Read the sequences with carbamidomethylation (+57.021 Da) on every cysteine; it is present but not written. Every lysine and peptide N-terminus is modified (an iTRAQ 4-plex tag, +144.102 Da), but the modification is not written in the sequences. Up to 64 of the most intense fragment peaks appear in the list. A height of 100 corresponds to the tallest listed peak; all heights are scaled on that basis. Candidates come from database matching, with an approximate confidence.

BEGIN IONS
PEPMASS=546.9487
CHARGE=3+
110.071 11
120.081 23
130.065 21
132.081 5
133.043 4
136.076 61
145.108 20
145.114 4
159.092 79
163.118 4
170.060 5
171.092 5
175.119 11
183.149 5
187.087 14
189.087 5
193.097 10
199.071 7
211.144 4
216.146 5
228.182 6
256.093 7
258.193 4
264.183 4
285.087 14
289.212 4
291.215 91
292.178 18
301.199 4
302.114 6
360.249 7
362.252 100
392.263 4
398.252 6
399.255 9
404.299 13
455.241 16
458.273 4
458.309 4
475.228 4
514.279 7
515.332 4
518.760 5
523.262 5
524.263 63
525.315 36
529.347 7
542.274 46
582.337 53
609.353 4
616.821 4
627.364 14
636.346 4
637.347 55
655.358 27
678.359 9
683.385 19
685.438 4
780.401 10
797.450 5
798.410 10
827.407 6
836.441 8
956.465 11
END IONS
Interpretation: FYSLWDTGYAK (99%)
Modified residues: only the fixed ones
Formula: C74[13C]6H111N15[15N]2O20
Theoretical neutral mass: 1637.8333 Da
Share of listed intensity explained: 73%
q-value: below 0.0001
From protein: Dolichyl-diphosphooligosaccharide--protein glycosyltransferase subunit STT3B (Stt3b, Q3TDQ1)
Location: 381-391
Taxon: Mus musculus
Measured neutral mass: 1637.824 Da
Residues whose order the peaks leave open: none
Matched peaks: 120.081 imm F; 136.076 imm Y; 145.108 cleaved tag; 159.092 imm W; 264.183 a1; 291.215 y1; 292.178 b1; 302.114 int(WD); 362.252 y2; 455.241 b2; 514.279 a3; 524.263 b3-H2O; 525.315 y3; 542.274 b3; 582.337 y4; 627.364 a4; 637.347 b4-H2O; 655.358 b4; 683.385 y5; 780.401 y6-H2O; 798.410 y6; 956.465 b6

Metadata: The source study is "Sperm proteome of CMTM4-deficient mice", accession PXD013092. The sample under study is from Mus musculus. Sample details: material: sperm; itraq mix: Cmtm4 knockout and wild type. Proteolysis was carried out with trypsin. Data acquired on Q Exactive.